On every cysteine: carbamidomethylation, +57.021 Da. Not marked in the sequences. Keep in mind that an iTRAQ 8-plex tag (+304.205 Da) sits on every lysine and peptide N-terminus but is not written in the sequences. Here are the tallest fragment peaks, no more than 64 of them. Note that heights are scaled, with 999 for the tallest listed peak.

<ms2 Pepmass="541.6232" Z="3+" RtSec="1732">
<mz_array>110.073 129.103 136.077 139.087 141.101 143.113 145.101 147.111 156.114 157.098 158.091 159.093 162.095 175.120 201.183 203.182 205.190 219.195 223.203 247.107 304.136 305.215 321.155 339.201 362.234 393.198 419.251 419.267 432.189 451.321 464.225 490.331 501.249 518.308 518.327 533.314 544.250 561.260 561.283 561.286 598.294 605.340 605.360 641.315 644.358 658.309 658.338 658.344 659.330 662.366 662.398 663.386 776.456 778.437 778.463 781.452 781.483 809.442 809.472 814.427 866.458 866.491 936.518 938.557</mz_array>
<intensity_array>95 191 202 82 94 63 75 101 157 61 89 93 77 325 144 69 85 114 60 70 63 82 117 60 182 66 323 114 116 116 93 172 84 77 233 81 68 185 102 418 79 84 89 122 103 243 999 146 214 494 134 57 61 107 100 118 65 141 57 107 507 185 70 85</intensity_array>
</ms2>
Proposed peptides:
1. GGVSGFGVPPASMR 99%
Modified residues: only the fixed ones
Precursor mass error: -4.6 ppm
Bond coverage: 12 of 13
From protein: Derlin (DERL1, A0ABI7Y1Y6)
Residues: 215-228
Taxon: Felis catus
Observed mass: 1621.848 Da
Peak assignments: int(GV-28) = 129.103; int(GV) = 157.098; y1-17 = 158.091; y1 = 175.120; tag ion = 305.215; y6-17^2+ = 321.155; b1 = 362.234; y3 = 393.198; b2 = 419.251; y4 = 464.225; a3 = 490.331; y10-17^2+ = 501.249; b3 = 518.327; y5-17 = 544.250; y5 = 561.283; b4 = 605.360; y6-17 = 641.315; b5-18 = 644.358; y6 = 658.338; b5 = 662.366; a6 = 781.452; b6 = 809.442; y8 = 814.427; b7 = 866.458

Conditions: The sample derives from Felis catus. Sample details: time: 7 days post-infection. The digestion used trypsin. The instrument used was TripleTOF 5600.